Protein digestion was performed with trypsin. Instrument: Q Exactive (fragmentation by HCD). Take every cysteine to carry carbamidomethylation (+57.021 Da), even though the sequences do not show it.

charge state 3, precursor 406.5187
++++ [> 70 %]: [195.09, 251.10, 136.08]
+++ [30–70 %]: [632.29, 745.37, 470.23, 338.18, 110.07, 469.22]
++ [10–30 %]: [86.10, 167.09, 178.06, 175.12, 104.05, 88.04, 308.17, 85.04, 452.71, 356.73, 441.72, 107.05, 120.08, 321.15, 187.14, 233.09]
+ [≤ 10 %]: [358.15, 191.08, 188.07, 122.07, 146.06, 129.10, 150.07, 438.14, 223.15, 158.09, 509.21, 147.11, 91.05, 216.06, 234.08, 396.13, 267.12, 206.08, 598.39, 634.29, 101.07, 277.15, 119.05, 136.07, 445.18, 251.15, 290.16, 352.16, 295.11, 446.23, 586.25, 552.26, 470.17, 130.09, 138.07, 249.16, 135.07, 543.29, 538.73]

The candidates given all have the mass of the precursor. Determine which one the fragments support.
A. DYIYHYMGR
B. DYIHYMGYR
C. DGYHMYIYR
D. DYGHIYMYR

Answer: D
b and y ions with a match: 2 for A, 3 for B, 4 for C and 7 for D.

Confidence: very high, 99%
Assigned peaks:
86.10 → imm. L/I
88.04 → a1
104.05 → imm. M
110.07 → imm. H
136.08 → imm. Y
158.09 → y1-17
167.09 → internal-GH-28
175.12 → y1
195.09 → internal-GH
249.16 → internal-IY-28
251.10 → a2
267.12 → internal-YM-28
277.15 → internal-IY
295.11 → internal-YM
308.17 → internal-GHI
321.15 → y2-17
338.18 → y2
358.15 → internal-YGH
441.72 → y6^2
469.22 → y3
470.23 → y7^2
632.29 → y4
745.37 → y5